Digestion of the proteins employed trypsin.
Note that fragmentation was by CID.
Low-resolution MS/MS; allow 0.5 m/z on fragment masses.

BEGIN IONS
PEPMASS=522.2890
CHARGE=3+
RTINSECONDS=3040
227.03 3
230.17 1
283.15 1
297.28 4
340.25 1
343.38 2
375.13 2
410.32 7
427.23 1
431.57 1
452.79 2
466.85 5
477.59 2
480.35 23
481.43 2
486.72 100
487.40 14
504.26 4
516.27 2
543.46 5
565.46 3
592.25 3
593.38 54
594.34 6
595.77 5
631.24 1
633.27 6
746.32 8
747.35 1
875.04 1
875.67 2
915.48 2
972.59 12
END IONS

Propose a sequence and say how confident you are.
[TMT6plex]-LHIPELEEAER (very strong)

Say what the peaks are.
375.13 -> y3, 504.26 -> y4, 633.27 -> y5, 746.32 -> y6, 972.59 -> y8, 486.72 -> y8^2+, 543.46 -> y9^2+, 343.38 -> b1, 480.35 -> b2, 593.38 -> b3, 297.28 -> b3^2+, 410.32 -> b5^2+, 466.85 -> b6^2+, 595.77 -> b8^2+, 565.46 -> a3, 481.43 -> b2 isotope, 594.34 -> b3 isotope, 747.35 -> y6 isotope

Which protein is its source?
Piezo-type mechanosensitive ion channel component 1 (Piezo1, E2JF22, Mus musculus), residues 1654 to 1664 (shared; other genes: 1).

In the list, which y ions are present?
y3, y4, y5, y6, y8 and y9.

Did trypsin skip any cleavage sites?
Missed sites: 0.